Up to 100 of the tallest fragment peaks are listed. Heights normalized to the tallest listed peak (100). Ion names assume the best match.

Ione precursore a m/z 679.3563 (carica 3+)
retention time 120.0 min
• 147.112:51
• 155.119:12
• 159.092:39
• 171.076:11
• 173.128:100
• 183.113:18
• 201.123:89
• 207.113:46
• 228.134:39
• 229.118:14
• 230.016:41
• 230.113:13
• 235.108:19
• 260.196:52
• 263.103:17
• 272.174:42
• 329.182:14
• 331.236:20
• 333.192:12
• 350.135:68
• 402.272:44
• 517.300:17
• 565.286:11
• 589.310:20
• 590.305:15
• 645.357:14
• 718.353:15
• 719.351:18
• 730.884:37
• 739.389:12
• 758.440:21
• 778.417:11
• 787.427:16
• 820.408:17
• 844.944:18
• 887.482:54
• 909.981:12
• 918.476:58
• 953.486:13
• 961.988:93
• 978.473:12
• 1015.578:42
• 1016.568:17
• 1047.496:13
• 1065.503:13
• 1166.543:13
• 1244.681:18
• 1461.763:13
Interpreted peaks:
y1: 147.11
y2: 260.20
y3: 331.24
y4: 402.27
y5: 517.30
y6: 645.36
y7: 758.44
y8: 887.48
y9: 1015.58
y11: 1244.68
y13++: 730.88
y14++: 787.43
y15++: 844.94
y16++: 918.48
y17++: 961.99
b2: 201.12
y14-H2O++: 778.42
y17-NH3++: 953.49
b2-H2O: 183.11
a2: 173.13
SF-CO internal: 207.11
DL internal: 229.12
TQ internal: 230.11
SF internal: 235.11
FD internal: 263.10
SFD internal: 350.14
Putative IDs:
1. ISFDLSETQKEIQDAALK [0.99]
Elemental formula: C89H146N22O32
Share of listed intensity explained: 70%
Cleavages seen: 15 of 17
Protein match: Probable medium-chain specific acyl-CoA dehydrogenase 10, mitochondrial (acdh-10, Q22347)
Neutral mass: 2035.047 Da
Order not fixed by the main ion series: S6-E7, T8-Q9

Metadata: The material is from Caenorhabditis elegans. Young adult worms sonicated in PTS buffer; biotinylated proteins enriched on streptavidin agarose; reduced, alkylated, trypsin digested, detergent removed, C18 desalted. Recorded for this sample: material: whole animals, neuronal proteins labelled by TurboID; genotype: pkc-1(nj3) loss of function; pan-neuronal TurboID; time: young adult; extract: streptavidin-enriched proteins, total peptides. Digestion of the proteins employed trypsin. Fragment spectra were generated by HCD and measured on Q Exactive HF.